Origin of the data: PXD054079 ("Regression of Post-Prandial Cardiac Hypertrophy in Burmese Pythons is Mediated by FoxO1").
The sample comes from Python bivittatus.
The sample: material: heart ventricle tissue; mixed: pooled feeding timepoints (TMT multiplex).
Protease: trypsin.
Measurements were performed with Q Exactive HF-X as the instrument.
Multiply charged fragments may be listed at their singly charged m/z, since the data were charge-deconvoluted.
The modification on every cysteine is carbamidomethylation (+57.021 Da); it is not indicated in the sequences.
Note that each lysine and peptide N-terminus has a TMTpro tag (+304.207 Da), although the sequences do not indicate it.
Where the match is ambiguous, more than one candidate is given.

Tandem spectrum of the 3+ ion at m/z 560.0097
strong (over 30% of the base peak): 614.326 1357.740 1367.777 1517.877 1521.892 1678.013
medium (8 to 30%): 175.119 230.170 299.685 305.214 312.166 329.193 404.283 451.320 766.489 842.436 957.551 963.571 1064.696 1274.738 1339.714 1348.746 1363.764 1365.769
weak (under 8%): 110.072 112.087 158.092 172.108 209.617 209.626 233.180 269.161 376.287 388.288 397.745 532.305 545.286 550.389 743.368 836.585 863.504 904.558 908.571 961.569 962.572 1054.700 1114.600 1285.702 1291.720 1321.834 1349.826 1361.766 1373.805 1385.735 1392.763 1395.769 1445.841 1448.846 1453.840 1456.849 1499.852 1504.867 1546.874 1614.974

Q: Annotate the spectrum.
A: 112.087 is R-NH3 immonium; 158.092 is y1-NH3; 175.119 is y1; 305.214 is cleaved tag; 312.166 is y3-NH3; 329.193 is y3; 376.287 is a1; 404.283 is b1; 614.326 is y6; 743.368 is y7; 836.585 is b2; 842.436 is y8; 1064.696 is b4; 1274.738 is y9; 1321.834 is a7; 1349.826 is b7; 1678.013 is precursor

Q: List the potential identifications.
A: VKVEPTSPGR
Reliability: 0.99
Lower-ranked matches: none close

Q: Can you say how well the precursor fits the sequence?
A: Theory gives m/z 560.0096; the error is then +0.1 ppm.

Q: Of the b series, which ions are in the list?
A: b1, b2, b4 and b7.

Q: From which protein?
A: Ankyrin-3 isoform X22 (ANK3, A0A9F5N0V8), residues 3729 to 3738.

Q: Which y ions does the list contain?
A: y1, y3, y6, y7, y8 and y9.